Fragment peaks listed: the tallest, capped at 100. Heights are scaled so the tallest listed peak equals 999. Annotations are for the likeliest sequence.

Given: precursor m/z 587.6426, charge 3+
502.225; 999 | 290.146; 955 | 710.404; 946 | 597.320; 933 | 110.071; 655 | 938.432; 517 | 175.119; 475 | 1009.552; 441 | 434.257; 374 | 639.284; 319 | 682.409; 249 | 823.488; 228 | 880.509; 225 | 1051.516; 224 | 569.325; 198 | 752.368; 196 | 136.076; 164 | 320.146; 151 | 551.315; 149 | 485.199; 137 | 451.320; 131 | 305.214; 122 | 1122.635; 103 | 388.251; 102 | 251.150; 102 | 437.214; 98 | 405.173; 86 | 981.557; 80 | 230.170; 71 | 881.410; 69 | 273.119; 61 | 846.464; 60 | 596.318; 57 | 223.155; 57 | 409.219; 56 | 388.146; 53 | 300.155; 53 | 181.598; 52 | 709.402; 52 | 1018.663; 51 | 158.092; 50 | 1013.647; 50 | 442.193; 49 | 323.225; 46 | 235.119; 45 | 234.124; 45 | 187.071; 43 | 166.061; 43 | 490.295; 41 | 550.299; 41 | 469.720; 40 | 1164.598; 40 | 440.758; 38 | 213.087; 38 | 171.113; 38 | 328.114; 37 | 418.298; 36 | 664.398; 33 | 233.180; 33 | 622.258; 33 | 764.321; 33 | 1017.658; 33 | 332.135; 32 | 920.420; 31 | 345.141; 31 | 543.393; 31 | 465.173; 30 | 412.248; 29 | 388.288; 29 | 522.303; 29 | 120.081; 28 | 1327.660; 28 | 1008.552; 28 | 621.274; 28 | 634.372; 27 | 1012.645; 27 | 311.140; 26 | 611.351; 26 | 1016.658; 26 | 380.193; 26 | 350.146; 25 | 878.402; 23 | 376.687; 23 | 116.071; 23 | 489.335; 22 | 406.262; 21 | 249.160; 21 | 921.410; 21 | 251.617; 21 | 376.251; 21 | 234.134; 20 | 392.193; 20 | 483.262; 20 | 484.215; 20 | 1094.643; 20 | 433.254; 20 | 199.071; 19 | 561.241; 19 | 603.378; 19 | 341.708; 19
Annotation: 175.12 -> y1 +R; 290.15 -> y2 +D; 405.17 -> y3 +D; 502.23 -> y4 +P; 251.62 -> y4^2; 639.28 -> y5 +H; 320.15 -> y5^2; 752.37 -> y6 +L; 376.69 -> y6^2; 881.41 -> y7 +E; 938.43 -> y8 +G; 469.72 -> y8^2; 1051.52 -> y9 +I; 1164.60 -> y10 +I; 1327.66 -> y11 +Y; 434.26 -> b1 +(+304.21)-T(+27.99); 597.32 -> b2 +Y; 710.40 -> b3 +I; 823.49 -> b4 +I; 880.51 -> b5 +G; 1009.55 -> b6 +E; 1122.64 -> b7 +L; 158.09 -> y1-NH3; 273.12 -> y2-NH3; 388.15 -> y3-NH3; 484.22 -> y4-H2O; 485.20 -> y4-NH3; 621.27 -> y5-H2O; 622.26 -> y5-NH3; 311.14 -> y5-H2O^2; 920.42 -> y8-H2O; 921.41 -> y8-NH3; 406.26 -> a1; 569.33 -> a2; 682.41 -> a3; 981.56 -> a6; 1094.64 -> a7; 171.11 -> int(IG); 187.07 -> int(GE); 213.09 -> int(PD); 223.16 -> int(LH-CO); 235.12 -> int(HP); 251.15 -> int(LH); 300.16 -> int(IGE); 328.11 -> int(PDD); 350.15 -> int(HPD); 380.19 -> int(ELH); 437.21 -> int(GELH); 465.17 -> int(HPDD); 110.07 -> imm H; 136.08 -> imm Y; 305.21 -> whole tag
Top hit: (+304.21)-T(+27.99)YIIGELHPDDR (0.90)
Modified residues: a TMTpro tag on the N-terminus and formylation on T1; Molecular formula: C72[13C]7H122N18[15N]2O25; Theoretical neutral mass: 1759.9066 Da; Mass error: -0.3 ppm; Backbone bonds with an ion: 11 of 11; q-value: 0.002; Protein match: Cytochrome b5 (Cyb5a, P56395); Stretches of unproven order: none

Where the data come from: Species sampled: Mus musculus. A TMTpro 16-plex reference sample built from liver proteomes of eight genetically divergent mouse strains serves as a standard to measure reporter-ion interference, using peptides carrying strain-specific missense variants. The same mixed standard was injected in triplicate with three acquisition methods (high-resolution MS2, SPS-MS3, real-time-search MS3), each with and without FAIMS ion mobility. Experimental condition: material: liver; mixed channels: liver from 8 mouse strains (129S1/SvImJ, A/J, C57BL/6J, CAST/EiJ, NOD/ShiLtJ, NZO/HlLtJ, PWK/PhJ, WSB/EiJ). Protease used: trypsin. Fragment spectra were generated by HCD and measured on Orbitrap Eclipse.